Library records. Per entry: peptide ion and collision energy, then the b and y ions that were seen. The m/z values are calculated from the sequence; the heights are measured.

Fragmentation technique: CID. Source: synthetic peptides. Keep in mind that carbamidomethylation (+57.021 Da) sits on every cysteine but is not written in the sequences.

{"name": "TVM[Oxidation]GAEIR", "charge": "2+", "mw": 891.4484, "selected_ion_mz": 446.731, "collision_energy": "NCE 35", "mz_array": [175.119,201.123,288.203,346.673,348.159,396.208,405.180,417.246,476.217,488.283,545.304,605.260,692.340,718.344], "intensity_array": [2,26,10,70,10,14,3,7,2,4,40,4,100,1], "annotation": ["y1","b2","y2","y6^2","b3","y7^2","b4","y3","b5","y4","y5","b6","y6","b7"]}

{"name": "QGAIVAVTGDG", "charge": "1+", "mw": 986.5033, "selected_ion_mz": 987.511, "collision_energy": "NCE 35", "mz_array": [349.135,448.204,469.277,519.241,540.314,618.309,639.382,731.393,740.430,797.452,859.452,912.479], "intensity_array": [2,2,5,8,10,6,24,2,14,8,2,100], "annotation": ["y4","y5","b5","y6","b6","y7","b7","y8","b8","b9","y10","b10"]}

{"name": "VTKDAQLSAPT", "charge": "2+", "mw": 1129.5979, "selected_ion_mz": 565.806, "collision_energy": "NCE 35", "mz_array": [201.123,217.118,288.155,329.218,375.187,422.232,444.245,457.751,465.748,488.271,506.277,515.282,516.272,616.330,643.341,687.367,756.425,802.394,843.457,914.494,930.489], "intensity_array": [3,57,13,1,7,1,3,3,2,14,24,21,6,5,16,2,29,2,28,100,8], "annotation": ["b2","y2","y3","b3","y4","b8^2","b4","b9^2","y9^2","y5","b10^2","b5","y10^2","y6","b6","y7","b7","y8","b8","b9","y9"]}

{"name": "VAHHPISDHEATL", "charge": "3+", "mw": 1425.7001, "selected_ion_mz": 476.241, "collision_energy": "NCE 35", "mz_array": [171.113,233.150,271.645,304.187,308.172,328.187,343.161,371.703,429.217,433.229,443.219,445.231,491.746,497.746,542.283,560.275,562.268,570.288,597.786,628.805,648.310,655.367,664.323,772.347,857.426,982.484], "intensity_array": [6,16,2,1,5,22,1,3,6,100,11,25,30,10,3,9,32,2,47,41,93,10,28,17,2,5], "annotation": ["b2","y2","b5^2","y3","b3","b6^2","y6^2","b7^2","b8^2","y4","y8^2","b4","y9^2","b9^2","b5","y10^2","b10^2","y5","b11^2","y11^2","b12^2","b6","y12^2","y7","b8","y9"]}

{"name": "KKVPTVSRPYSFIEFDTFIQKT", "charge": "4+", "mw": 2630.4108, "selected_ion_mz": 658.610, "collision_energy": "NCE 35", "mz_array": [248.160,257.197,376.219,464.266,489.303,500.261,501.961,544.975,564.782,593.998,621.324,622.362,632.340,636.372,666.023,695.896,715.046,737.419,738.374,752.740,795.426,816.959,835.113,852.446,890.493,948.007,989.999,998.531,999.515,1072.065,1128.557,1192.636], "intensity_array": [3,1,2,1,5,2,5,22,2,4,2,2,17,4,14,18,5,3,2,62,100,33,4,3,3,5,2,3,3,4,2,2], "annotation": ["y2","b2","y3","b12^3","y4","y8^2","b13^3","b14^3","y9^2","b15^3","y10^2","b11^2","b16^3","y5","b17^3","b12^2","b18^3","y6","y12^2","b19^3","b20^3","b14^2","y21^3","y7","b15^2","b16^2","y16^2","b17^2","y8","b18^2","y9","b20^2"]}

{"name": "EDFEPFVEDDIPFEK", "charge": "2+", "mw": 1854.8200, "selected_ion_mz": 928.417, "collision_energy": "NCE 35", "mz_array": [392.145,423.224,496.732,520.277,521.188,618.241,619.801,633.361,732.848,748.388,765.309,806.383,863.415,864.377,992.457,993.420,1091.526,1108.447,1223.474,1238.594,1335.647,1336.558,1464.689,1580.679,1709.722], "intensity_array": [3,3,1,60,31,2,2,7,5,7,4,7,18,28,44,27,14,3,5,5,92,100,5,1,2], "annotation": ["b3","y3","y8^2","y4","b4","b5","y10^2","y5","y12^2","y6","b6","y13^2","y7","b7","y8","b8","y9","b9","b10","y10","y11","b11","y12","b13","b14"]}

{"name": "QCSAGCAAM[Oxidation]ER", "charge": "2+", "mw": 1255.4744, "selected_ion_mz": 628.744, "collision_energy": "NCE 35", "mz_array": [289.096,304.162,376.129,405.665,441.184,447.166,451.197,484.700,504.187,522.234,564.715,593.271,664.218,735.255,753.302,806.292,810.323,881.360,953.327,968.392,1082.370,1128.423], "intensity_array": [14,19,3,2,7,9,46,21,21,56,13,75,5,4,35,2,100,22,3,37,3,1], "annotation": ["b2","y2","b3","y7^2","y8^2","b4","y3","y9^2","b5","y4","y10^2","y5","b6","b7","y6","b8","y7","y8","b9","y9","b10","y10"]}

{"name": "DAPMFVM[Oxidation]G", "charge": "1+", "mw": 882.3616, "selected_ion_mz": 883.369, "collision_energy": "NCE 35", "mz_array": [322.143,415.165,469.212,562.233,661.301,697.305,768.342,808.337], "intensity_array": [3,1,7,11,34,100,2,24], "annotation": ["y3","b4","y4","b5","b6","y6","y7","b7"]}

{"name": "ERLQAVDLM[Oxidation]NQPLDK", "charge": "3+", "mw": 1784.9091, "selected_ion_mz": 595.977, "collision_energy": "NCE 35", "mz_array": [262.140,286.151,299.669,349.203,357.693,375.224,399.235,406.717,431.210,463.259,472.277,487.752,527.294,536.776,545.266,600.335,630.319,657.827,694.348,697.399,706.354,714.378,750.890,762.896,812.426,820.409,828.941,861.413,925.510,974.498,1072.546,1089.525,1186.589,1314.647], "intensity_array": [15,2,2,6,2,3,2,6,13,19,100,19,10,24,12,2,3,91,4,24,7,31,4,51,19,56,4,19,5,4,6,10,1,2], "annotation": ["y2","b2","b5^2","b6^2","y6^2","y3","b3","b7^2","y7^2","b8^2","y4","y8^2","b4","b9^2","y9^2","y5","y11^2","b11^2","y12^2","b6","b12^2","y6","y13^2","b13^2","b7","b14^2","y14^2","y7","b8","y8","b9","y9","b10","b11"]}

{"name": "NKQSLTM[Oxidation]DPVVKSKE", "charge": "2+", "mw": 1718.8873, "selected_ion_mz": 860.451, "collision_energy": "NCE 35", "mz_array": [276.155,363.187,371.204,491.282,571.320,590.351,672.367,675.353,689.419,722.877,739.382,786.472,803.429,819.403,901.499,934.430,1048.534,1130.551,1149.582,1229.620,1262.666,1349.698,1357.714,1444.746,1477.757], "intensity_array": [2,7,4,14,5,8,3,2,1,4,3,100,4,14,4,60,3,6,9,14,2,7,8,1,2], "annotation": ["y2","y3","b3","y4","b5","y5","b6","y12^2","y6","b13^2","y13^2","y7","y14^2","b7","y8","b8","y9","b10","y10","b11","y11","y12","b12","b13","y13"]}

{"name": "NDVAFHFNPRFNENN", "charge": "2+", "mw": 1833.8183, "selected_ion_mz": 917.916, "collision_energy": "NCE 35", "mz_array": [329.146,400.183,502.731,547.251,576.265,644.794,684.310,718.329,753.847,793.359,794.868,803.381,831.378,851.890,860.895,890.411,945.421,1004.454,1042.474,1151.523,1288.582,1435.650,1506.687], "intensity_array": [6,4,2,4,2,13,19,15,17,6,9,100,24,2,15,59,24,50,2,52,34,9,4], "annotation": ["b3","b4","y8^2","b5","y9^2","y10^2","b6","y11^2","y12^2","y6","b13^2","y13^2","b7","b14^2","y14^2","y7","b8","y8","b9","y9","y10","y11","y12"]}

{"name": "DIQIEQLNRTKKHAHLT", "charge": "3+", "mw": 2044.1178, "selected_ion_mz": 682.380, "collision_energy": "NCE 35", "mz_array": [229.118,233.150,357.177,370.208,441.246,470.261,546.325,555.799,578.305,599.304,603.347,606.323,659.889,670.370,706.399,723.918,734.418,788.439,802.947,838.466,840.446,844.981,906.995,909.011,935.542,963.537], "intensity_array": [11,2,22,7,4,7,4,7,11,13,9,39,11,17,11,26,20,70,2,20,24,100,54,89,2,2], "annotation": ["b2","y2","b3","y3","y4","b4","y9^2","b9^2","y5","b5","y10^2","b10^2","y11^2","b11^2","y6","y12^2","b12^2","y13^2","b13^2","b14^2","b7","y14^2","b15^2","y15^2","y8","b16^2"]}

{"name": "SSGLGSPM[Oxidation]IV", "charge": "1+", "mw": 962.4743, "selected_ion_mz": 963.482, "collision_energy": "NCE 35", "mz_array": [475.258,562.291,619.312,732.396,733.319,789.417,846.403], "intensity_array": [100,6,7,9,10,31,58], "annotation": ["y4","y5","y6","y7","b8","y8","b9"]}